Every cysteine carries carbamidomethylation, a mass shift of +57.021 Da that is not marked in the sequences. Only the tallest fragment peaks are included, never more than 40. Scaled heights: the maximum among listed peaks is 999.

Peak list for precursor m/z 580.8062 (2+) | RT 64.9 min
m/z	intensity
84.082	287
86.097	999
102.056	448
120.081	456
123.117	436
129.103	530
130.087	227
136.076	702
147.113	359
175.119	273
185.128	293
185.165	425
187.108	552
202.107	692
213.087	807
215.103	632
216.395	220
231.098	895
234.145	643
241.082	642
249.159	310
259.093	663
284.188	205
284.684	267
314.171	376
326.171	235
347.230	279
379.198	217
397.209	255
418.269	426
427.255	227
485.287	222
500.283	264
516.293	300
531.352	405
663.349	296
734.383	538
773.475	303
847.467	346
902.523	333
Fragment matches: [(84.082, "imm. K-NH3"), (86.097, "imm. L/I"), (102.056, "a1+"), (129.103, "y1-H2O+"), (130.087, "y1-NH3+"), (147.113, "y1+"), (185.128, "internal-LA"), (231.098, "a2+"), (234.145, "y2+"), (241.082, "b2-H2O+"), (259.093, "b2+"), (347.230, "y3+"), (418.269, "y4+"), (427.255, "internal-EILA"), (516.293, "y9++"), (531.352, "y5+"), (773.475, "y7+"), (902.523, "y8+")]
Top hit: [Acetyl]-SEEEILAISK, probability 0.85; else another sequence or form, probability 0.15
Modified residues: acetylation on the N-terminus; Chemical formula: C50H85N11O20; Theoretical neutral mass: 1159.5972 Da; Precursor error: +0.5 ppm; Intensity explained: 49%; Measured neutral mass: 1159.598 Da; Order not fixed by the main ion series: E4-I5

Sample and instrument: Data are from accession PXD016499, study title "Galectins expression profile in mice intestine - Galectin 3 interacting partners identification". Species: Mus musculus. Sample conditions: strain: C57BL/6; material: jejunum enterocytes. For digestion, trypsin was used. The experiment used HCD for fragmentation.